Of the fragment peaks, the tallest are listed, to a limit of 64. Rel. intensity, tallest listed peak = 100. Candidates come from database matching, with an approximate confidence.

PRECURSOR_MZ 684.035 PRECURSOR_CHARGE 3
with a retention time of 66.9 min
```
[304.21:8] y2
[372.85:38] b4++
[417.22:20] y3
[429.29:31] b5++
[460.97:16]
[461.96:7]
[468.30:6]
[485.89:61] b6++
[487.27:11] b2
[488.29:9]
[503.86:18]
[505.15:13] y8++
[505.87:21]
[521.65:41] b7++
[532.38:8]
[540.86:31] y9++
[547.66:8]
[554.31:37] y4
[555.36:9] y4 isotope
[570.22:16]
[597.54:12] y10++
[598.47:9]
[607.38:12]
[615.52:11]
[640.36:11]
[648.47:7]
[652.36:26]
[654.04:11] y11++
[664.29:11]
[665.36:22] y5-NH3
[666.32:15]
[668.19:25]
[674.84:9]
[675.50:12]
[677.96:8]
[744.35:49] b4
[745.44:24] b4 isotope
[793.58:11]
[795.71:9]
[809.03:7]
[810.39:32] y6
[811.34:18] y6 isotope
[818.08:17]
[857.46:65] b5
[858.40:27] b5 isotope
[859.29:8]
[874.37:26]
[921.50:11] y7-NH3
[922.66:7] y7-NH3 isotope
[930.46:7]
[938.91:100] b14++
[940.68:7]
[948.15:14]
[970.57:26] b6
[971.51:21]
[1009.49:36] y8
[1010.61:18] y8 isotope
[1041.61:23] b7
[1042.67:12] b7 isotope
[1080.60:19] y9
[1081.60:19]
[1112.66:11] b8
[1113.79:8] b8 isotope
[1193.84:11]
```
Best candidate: (+229.16)-EQQELLAAQQQHLER [0.99]
Calculated mass: 2049.0806 Da; Species: Paratrimastix pyriformis; Stretches of unproven order: E1-Q2, Q3-E4

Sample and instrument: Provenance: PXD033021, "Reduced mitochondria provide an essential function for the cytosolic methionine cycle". Species sampled: Paratrimastix pyriformis. Experimental condition: material: cells; tmt channels: differential centrifugation subcellular fractions (LOPIT). Protein digestion was performed with trypsin. Mass spectrometer: Orbitrap Fusion. Fragmentation method: CID. Fragment m/z values are accurate only to about 0.5.